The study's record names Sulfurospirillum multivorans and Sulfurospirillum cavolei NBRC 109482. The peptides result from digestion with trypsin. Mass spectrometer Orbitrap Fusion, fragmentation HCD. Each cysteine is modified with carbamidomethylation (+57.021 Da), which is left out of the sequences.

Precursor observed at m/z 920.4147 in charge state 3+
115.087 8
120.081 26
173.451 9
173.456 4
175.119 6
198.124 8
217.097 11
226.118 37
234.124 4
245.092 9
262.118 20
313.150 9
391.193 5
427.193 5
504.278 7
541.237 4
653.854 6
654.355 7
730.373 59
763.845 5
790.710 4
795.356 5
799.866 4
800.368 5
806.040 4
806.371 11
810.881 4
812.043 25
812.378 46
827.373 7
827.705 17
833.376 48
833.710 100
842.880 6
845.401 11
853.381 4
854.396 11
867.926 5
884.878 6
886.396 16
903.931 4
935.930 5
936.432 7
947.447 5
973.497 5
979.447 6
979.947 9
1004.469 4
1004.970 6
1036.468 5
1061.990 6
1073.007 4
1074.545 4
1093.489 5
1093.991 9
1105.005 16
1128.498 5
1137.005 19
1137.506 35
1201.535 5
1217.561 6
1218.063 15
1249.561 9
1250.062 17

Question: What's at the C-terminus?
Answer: Arginine, symbol R.

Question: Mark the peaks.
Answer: 175.119 (y1+); 391.193 (y3+); 504.278 (y4+); 730.373 (y6+); 845.401 (y7+); 973.497 (y8+); 1074.545 (y9+); 763.845 (y13++); 842.880 (y15++); 886.396 (y16++); 935.930 (y17++); 979.447 (y18++); 1036.468 (y19++); 1093.489 (y20++); 1137.005 (y21++); 1249.561 (y23++); 833.376 (y23+++); 262.118 (b2+); 810.881 (y15-CH4SO++); 854.396 (y16-CH4SO++); 903.931 (y17-CH4SO++); 947.447 (y18-CH4SO++); 1004.469 (y19-CH4SO++); 1105.005 (y21-CH4SO++); 1217.561 (y23-CH4SO++); 245.092 (b2-NH3+); 234.124 (a2+); 313.150 (int PQS); 427.193 (int NPQS); 541.237 (int PQSNN); 120.081 (immonium F); 833.710 (y23+++ isotope); 936.432 (y17++ isotope); 979.947 (y18++ isotope); 1004.970 (y19-CH4SO++ isotope); 1093.991 (y20++ isotope); 1137.506 (y21++ isotope); 1218.063 (y23-CH4SO++ isotope); 1250.062 (y23++ isotope)

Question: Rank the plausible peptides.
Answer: FNPQSNNSVSSAGM(+15.99)M(+15.99)TTKDPELSER [99%]